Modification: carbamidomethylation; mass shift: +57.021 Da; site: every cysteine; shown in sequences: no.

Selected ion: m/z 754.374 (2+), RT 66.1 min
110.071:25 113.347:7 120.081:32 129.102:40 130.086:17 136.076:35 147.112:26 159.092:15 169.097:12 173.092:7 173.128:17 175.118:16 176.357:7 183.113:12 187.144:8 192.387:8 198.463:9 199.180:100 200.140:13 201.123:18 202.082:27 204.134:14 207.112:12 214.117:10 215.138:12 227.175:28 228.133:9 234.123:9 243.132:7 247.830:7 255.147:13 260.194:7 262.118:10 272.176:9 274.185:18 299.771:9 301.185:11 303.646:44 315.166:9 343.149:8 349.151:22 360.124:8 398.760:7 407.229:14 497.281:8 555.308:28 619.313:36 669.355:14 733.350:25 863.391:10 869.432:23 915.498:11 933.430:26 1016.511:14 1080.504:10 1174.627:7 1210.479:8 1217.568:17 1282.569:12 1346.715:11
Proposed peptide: ILSNFAENPDM[Oxidation]LK
P(correct): 99%
Mods: oxidation on M11; Explained intensity: 48%; Backbone bonds with an ion: 8 of 12; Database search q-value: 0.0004; From protein: Armadillo repeat-containing X-linked protein 2 (ARMCX2, Q7L311); Species: Homo sapiens; Observed mass: 1506.733 Da
Peak assignments: 120.08 imm F, 129.10 y1-H2O, 130.09 y1-NH3, 147.11 y1, 199.18 a2, 227.18 b2, 260.19 y2, 315.17 int LSN, 349.15 int SNF, 360.12 int PDM[Oxidation], 407.23 y3, 555.31 y5-CH4SO, 619.31 y5, 669.36 y6-CH4SO, 733.35 y6, 869.43 y8-CH4SO, 933.43 y8, 1080.50 y9, 1217.57 y11-CH4SO

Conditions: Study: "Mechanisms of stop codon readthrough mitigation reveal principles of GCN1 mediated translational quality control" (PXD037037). Organisms in this study: Caenorhabditis elegans and Homo sapiens. Cleaved with trypsin. Run on Q Exactive HF, fragmented with HCD.